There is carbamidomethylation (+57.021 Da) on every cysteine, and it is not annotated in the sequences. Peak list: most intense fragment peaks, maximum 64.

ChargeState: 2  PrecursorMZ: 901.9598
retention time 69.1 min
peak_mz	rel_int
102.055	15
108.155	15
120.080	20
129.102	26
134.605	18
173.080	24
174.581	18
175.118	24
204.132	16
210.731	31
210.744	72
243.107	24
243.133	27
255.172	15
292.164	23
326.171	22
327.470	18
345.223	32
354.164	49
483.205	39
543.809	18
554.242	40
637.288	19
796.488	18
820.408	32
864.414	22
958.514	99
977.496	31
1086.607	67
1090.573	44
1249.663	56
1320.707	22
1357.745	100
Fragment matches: 102.055 is immonium E, 175.118 is y1, 243.133 is int(EL), 292.164 is int(YK), 326.171 is a3, 345.223 is y3, 354.164 is b3, 483.205 is b4, 543.809 is y9^2, 554.242 is b5, 958.514 is y8, 1086.607 is y9, 1249.663 is y10, 1320.707 is y11
Sequence: [-17.0265]-QELEAYKEEIIEAVR
Match probability: 99%
PTMs: cyclisation to pyroglutamate on the N-terminus
Precursor error: -2.6 ppm
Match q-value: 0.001
From protein: Protein enabled homolog isoform X1 (LOC116299325, A0A6P8I757)
Residues: 411-425

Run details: Species of origin: Actinia fragacea. Proteins were proteolysed with trypsin. Spectra from Q Exactive HF, fragmentation method HCD.